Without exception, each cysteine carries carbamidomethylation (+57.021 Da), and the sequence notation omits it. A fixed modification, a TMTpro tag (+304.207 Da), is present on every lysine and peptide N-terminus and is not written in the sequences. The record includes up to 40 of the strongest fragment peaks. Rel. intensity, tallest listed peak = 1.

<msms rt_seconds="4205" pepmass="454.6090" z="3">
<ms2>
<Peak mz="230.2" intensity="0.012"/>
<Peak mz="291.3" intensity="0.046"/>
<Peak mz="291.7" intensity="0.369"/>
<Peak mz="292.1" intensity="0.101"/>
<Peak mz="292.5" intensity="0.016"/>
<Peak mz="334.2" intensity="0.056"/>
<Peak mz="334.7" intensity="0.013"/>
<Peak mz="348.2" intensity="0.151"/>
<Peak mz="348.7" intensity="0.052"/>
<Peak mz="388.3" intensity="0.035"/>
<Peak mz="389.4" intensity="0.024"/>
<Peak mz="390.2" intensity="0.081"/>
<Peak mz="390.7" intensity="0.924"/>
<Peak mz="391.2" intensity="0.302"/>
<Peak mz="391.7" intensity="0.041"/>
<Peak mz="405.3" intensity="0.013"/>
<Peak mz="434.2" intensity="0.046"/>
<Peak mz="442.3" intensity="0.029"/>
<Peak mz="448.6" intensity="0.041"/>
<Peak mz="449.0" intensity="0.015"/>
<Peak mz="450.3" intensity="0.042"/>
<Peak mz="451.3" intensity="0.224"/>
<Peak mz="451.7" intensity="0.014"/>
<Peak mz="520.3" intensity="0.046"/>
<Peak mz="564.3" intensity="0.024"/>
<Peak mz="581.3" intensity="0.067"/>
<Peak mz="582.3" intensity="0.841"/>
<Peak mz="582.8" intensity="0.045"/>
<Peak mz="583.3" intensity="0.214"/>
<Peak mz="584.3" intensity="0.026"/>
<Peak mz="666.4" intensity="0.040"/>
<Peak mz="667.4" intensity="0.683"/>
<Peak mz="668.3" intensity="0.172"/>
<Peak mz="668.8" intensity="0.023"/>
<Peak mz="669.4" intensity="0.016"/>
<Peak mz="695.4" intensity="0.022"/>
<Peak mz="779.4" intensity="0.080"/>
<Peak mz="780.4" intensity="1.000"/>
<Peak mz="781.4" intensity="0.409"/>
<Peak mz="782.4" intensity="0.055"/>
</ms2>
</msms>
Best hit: ASGFLMK
Conf.: 99%
Error: +1.3 ppm
Share of listed intensity explained: 77%
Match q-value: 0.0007
Measured neutral mass: 1360.805 Da
Stretches of unproven order: A1-S2
Labelled peaks:
mz,ion
291.7,y2 2+
334.2,b4 2+
348.2,a1 or y3 2+
390.7,b5 2+
450.3,y5 2+
451.3,y1
520.3,b3
564.3,y2-H2O
582.3,y2
667.4,b4
668.3,b4 13C
695.4,y3
780.4,b5
781.4,b5 13C

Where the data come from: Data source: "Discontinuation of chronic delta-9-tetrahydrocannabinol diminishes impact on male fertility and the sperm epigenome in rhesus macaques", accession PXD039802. Taxon: Macaca mulatta. Experimental condition: run type: fraction series; material: seminal fluid; mixed conditions: pre-THC, moderate THC, heavy THC and post-discontinuation samples plus pooled reference. Peptides were generated by digestion with trypsin. Which instrument? Orbitrap Fusion. MS2 resolution: low (0.5 m/z tolerance).